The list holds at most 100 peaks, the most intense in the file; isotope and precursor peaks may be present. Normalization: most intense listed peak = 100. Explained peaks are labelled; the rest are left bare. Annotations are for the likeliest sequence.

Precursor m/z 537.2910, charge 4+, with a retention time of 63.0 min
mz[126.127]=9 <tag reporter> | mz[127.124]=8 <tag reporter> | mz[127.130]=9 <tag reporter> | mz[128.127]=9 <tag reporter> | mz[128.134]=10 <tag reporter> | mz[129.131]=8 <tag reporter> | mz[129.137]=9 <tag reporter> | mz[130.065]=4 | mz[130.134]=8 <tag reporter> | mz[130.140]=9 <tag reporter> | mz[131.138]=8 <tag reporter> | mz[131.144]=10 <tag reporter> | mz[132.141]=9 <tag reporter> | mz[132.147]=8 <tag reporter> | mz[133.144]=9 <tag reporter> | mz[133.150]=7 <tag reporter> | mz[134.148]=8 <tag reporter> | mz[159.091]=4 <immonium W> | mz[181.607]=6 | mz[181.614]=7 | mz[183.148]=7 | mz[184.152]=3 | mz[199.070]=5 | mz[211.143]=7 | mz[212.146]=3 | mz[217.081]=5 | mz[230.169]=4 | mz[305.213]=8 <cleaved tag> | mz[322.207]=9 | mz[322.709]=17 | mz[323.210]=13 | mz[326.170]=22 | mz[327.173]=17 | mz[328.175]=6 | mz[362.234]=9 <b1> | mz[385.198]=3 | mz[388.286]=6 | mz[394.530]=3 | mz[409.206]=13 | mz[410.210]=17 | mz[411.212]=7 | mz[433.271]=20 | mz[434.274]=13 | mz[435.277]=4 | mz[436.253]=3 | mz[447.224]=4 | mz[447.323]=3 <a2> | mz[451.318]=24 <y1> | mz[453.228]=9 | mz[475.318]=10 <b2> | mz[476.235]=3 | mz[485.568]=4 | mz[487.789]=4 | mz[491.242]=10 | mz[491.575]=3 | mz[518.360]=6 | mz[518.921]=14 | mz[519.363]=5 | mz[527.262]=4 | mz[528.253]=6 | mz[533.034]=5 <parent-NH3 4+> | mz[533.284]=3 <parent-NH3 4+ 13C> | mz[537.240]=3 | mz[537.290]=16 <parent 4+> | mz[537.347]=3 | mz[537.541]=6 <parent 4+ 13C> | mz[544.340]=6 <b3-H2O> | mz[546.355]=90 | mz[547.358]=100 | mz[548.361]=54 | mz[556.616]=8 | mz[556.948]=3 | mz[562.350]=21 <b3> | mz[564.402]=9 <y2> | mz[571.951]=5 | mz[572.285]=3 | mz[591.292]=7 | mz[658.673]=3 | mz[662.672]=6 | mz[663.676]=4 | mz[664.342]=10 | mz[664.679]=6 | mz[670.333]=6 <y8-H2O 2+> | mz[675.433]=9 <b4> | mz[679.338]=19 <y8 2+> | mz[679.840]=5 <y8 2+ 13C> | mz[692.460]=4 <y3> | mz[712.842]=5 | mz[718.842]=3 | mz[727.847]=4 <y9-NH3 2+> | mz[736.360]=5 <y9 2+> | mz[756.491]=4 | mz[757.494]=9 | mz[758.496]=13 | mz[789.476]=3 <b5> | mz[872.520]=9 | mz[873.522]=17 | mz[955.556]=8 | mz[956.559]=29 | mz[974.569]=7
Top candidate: [TMTpro]-GISLNPEQWSQLK[TMTpro] with a calcium ion in place of two protons (+37.947 Da); the site is not settled [90%]
Protein match: Activated RNA polymerase II transcriptional coactivator p15 (SUB1, P53999); Measured neutral mass: 2145.135 Da

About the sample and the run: The specimen is from Homo sapiens. The sample: material: Merkel cell carcinoma cells. Proteins were subjected to digestion with trypsin. The mass spectrometer used was Orbitrap Eclipse, with HCD as the fragmentation method.